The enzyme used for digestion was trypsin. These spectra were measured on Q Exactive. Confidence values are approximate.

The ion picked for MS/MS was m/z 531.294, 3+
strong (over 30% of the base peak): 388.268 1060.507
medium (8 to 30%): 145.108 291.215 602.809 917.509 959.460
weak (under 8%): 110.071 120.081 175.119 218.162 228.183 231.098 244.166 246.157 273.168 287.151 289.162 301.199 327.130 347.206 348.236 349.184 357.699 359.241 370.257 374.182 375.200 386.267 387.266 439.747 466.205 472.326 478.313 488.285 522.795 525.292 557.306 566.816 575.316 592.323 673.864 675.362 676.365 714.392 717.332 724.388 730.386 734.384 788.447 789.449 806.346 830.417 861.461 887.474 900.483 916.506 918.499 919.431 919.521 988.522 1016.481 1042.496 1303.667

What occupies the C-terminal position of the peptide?
The residue is lysine (K).

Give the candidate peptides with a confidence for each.
1. [+144.1021]-TEISFRPNDPK[+144.1021]	99%

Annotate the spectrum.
[(291.215, "y1"), (388.268, "y2"), (714.392, "y5"), (357.699, "y5(2+)"), (673.864, "y10(2+)"), (246.157, "b1"), (375.200, "b2"), (488.285, "b3"), (575.316, "b4"), (439.747, "b6(2+)"), (602.809, "b9(2+)"), (370.257, "y2-18"), (349.184, "y5-17(2+)"), (557.306, "b4-18"), (861.461, "b6-17"), (218.162, "a1"), (347.206, "a2"), (525.292, "precursor-18(3+)"), (327.130, "internal-PND"), (120.081, "imm. F"), (145.108, "tag ion")]

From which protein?
Sodium/potassium-transporting ATPase subunit beta-1 (Atp1b1, P14094), residues 86 to 96.

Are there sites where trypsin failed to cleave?
Missed cleavages: none.

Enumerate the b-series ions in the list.
b1, b2, b3, b4, b6 and b9.